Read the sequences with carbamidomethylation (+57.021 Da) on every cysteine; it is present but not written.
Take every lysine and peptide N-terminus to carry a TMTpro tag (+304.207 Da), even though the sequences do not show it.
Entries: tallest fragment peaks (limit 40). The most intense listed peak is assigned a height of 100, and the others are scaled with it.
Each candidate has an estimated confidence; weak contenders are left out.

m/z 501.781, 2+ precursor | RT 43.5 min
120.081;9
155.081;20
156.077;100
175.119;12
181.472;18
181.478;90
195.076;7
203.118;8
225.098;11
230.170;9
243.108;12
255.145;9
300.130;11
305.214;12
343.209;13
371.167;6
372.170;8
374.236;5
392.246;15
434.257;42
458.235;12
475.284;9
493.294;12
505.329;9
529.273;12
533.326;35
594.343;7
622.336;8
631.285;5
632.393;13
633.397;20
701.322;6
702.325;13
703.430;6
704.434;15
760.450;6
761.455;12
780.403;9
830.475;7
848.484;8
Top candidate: EVVAGSH
ID confidence: 0.99
Elemental formula: C37[13C]7H72N10[15N]2O14 | Theoretical neutral mass: 1001.5466 Da | Matched intensity: 41% | Cleavages seen: 6 of 6 | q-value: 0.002 | Cleavage: one end was not made by the enzyme | Residues the ladder does not order: none
Ion assignments: 156.077: y(1), 434.257: b(1), 533.326: b(2), 632.393: b(3), 305.214: intact tag, 243.108: y(2), 225.098: y(2)-H2O, 300.130: y(3), 505.329: a(2), 371.167: y(4), 760.450: b(5), 703.430: b(4)

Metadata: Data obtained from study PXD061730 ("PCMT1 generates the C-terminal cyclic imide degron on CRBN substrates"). Species in the dataset: Homo sapiens and Mus musculus. Recorded for this sample: run type: fraction series; material: hippocampus; tmt channels: wild type and Crbn knockout mice (4 each); fraction: 10. For digestion, trypsin was used. Peptides were fragmented with HCD and the spectra were recorded on Orbitrap Eclipse.